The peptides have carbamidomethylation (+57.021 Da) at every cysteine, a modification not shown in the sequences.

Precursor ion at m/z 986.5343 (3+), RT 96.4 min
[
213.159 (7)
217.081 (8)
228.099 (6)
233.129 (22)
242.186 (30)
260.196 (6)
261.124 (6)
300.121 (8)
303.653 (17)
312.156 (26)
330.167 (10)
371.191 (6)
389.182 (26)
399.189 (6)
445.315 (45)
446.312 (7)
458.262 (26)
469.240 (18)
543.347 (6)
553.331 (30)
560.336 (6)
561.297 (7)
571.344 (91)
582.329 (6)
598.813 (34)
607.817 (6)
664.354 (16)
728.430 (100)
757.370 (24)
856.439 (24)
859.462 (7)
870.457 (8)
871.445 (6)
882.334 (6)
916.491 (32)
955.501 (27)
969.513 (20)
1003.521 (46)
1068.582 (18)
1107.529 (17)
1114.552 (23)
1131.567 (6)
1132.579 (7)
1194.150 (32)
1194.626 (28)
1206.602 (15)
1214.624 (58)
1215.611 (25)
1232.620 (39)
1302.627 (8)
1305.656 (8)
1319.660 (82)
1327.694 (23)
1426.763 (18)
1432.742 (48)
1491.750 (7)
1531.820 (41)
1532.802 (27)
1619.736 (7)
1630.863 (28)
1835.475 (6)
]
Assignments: y2 +LK at 260.20, y4 +GK at 445.32, y5 +D at 560.34, y7 +PA at 728.43, y8 +M at 859.46, y9 +G at 916.49, y10 +S at 1003.52, y11 +Q at 1131.57, y12 +T at 1232.62, y13 +S at 1319.66, y14 +L at 1432.74, y15 +V at 1531.82, y16 +V at 1630.86, y24²⁺ at 1194.15, b2 +DT at 217.08, b3 +L at 330.17, b4 +K at 458.26, b5 +I at 571.34, b8 +PSD at 870.46, b9 +V at 969.51, b12 +TSG at 1214.62, b12²⁺ at 607.82, b13 +I at 1327.69, b13²⁺ at 664.35, b14 +V at 1426.76, y2-H2O at 242.19, y11-NH3 at 1114.55, y12-NH3 at 1215.61, y13-NH3 at 1302.63, b3-H2O at 312.16, b5-H2O at 553.33, b12-H2O²⁺ at 598.81, a5 at 543.35, internal IV at 213.16, internal PSDV at 399.19, internal PADGK at 469.24, y11 13C at 1132.58
Best hit: DTLKIPSDVTSGIVVLSTQSGMPADGKLK (confidence 99%)
Theoretical neutral mass: 2956.5791 Da | Precursor error: +0.7 ppm | Protein: Serine protease HtrA (htrA, Q8DRQ6) | Protein positions: 316-344 | Taxon: Streptococcus mutans | Neutral mass: 2956.581 Da

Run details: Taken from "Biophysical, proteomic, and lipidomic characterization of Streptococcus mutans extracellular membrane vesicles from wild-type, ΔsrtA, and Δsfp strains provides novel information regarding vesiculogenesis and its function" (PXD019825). The biological source of the sample is Streptococcus mutans serotype C. Experimental condition: material: cytoplasmic membrane; medium: Terleckyj defined medium; genotype: sfp deletion. Digestion: trypsin. Which instrument? Q Exactive HF.